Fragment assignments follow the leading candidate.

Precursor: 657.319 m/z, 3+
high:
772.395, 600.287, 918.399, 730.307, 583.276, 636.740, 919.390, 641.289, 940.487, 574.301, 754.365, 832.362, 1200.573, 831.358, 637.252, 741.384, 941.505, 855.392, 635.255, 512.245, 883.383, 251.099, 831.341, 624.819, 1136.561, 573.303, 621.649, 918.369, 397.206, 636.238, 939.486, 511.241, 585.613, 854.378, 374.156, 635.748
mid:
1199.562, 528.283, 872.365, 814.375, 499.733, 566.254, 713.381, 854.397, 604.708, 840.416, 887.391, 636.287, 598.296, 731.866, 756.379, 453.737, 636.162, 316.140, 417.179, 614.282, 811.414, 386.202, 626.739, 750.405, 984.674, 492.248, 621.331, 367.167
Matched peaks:
600.287 → y11++
918.399 → y8+
730.307 → y6+
583.276 → y5+
641.289 → b6-NH3+
754.365 → b7-NH3+
832.362 → y7+ isotope
831.358 → y7+
512.245 → y4+
573.303 → int(PTNFL)
397.206 → b4+
939.486 → b9+
511.241 → b5+
1199.562 → y11+
566.254 → y5-NH3+
854.397 → y8-CH4SO+
Candidate peptides:
1. PTPTNFLPAISTM(+15.99)ASSYR | very strong, 99%
Modifications: oxidation on M13; Elemental formula: C87H136N22O28S; Matched intensity: 32%; Stretches of unproven order: P1-T4, F6-L7, P8-A9, S15-R18

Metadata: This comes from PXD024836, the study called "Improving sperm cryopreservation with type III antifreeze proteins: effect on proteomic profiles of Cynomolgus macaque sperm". The sample: organism: Macaca fascicularis; material: sperm. The digest was prepared with trypsin. Instrument | timsTOF Pro.